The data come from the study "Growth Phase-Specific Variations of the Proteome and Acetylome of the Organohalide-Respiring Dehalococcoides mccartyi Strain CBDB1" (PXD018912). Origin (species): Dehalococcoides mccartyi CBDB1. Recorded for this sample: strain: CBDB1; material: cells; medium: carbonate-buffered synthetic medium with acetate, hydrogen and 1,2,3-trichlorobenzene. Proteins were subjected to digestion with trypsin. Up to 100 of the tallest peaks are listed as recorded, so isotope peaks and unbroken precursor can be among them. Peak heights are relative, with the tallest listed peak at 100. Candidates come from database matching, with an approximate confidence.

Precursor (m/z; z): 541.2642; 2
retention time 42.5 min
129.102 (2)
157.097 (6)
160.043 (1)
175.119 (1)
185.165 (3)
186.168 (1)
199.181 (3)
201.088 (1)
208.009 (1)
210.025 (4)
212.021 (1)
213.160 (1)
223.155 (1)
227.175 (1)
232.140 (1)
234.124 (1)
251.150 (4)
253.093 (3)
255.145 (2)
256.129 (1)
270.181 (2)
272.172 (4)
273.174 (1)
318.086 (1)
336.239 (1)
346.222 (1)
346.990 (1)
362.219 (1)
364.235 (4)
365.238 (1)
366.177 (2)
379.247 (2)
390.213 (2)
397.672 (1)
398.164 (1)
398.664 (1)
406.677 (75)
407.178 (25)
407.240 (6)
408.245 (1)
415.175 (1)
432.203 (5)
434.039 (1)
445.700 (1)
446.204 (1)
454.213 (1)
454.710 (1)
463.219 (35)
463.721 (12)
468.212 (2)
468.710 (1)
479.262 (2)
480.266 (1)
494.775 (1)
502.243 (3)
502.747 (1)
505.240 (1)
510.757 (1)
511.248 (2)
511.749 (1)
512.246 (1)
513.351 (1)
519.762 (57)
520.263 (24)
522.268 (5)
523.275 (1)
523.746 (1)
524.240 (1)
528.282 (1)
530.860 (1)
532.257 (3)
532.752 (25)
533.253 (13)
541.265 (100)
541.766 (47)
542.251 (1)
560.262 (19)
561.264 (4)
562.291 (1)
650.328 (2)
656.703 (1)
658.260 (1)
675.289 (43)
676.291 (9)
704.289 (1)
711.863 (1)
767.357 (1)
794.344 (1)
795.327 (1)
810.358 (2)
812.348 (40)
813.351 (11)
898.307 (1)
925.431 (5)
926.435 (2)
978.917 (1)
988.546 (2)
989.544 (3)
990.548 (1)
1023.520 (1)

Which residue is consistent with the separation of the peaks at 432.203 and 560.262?
The gap equals 128.059 and corresponds to glutamine (Q), which has a residue mass of 128.059.

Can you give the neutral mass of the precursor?
With 1.00728 as the proton mass, (m/z − 1.00728) × 2 = 1080.514 Da.

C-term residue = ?
Arginine (R)

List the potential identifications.
[Carbamyl]-LLHDQC[Carbamidomethyl]PR
Chance of being right: 0.85
Alternative assignments: nothing close

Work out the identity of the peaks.
mz,ion
129.10,a1
157.10,b1
175.12,y1
223.16,int. LH-CO
251.15,int. LH
253.09,int. HD
255.15,y2-NH3
270.18,b2
272.17,y2
273.17,y2 iso1
366.18,int. LHD
379.25,a3
397.67,y6-H2O++
398.16,y6-NH3++
398.66,y6-NH3++ iso1
406.68,y6++
407.18,y6++ iso1
407.24,b3
408.25,b3 iso1
415.18,y3-NH3
432.20,y3
445.70,b7-NH3++
446.20,b7-NH3++ iso1
454.21,b7++
454.71,b7++ iso1
463.22,y7++
463.72,y7++ iso1
522.27,b4
523.28,b4 iso1
532.26,p-H2O++
532.75,p-NH3++
533.25,p-NH3++ iso1
541.27,p++
541.77,p++ iso1
542.25,y4-H2O
560.26,y4
561.26,y4 iso1
650.33,b5
658.26,y5-NH3
675.29,y5
676.29,y5 iso1
794.34,y6-H2O
795.33,y6-NH3
810.36,b6
812.35,y6
813.35,y6 iso1
925.43,y7
926.44,y7 iso1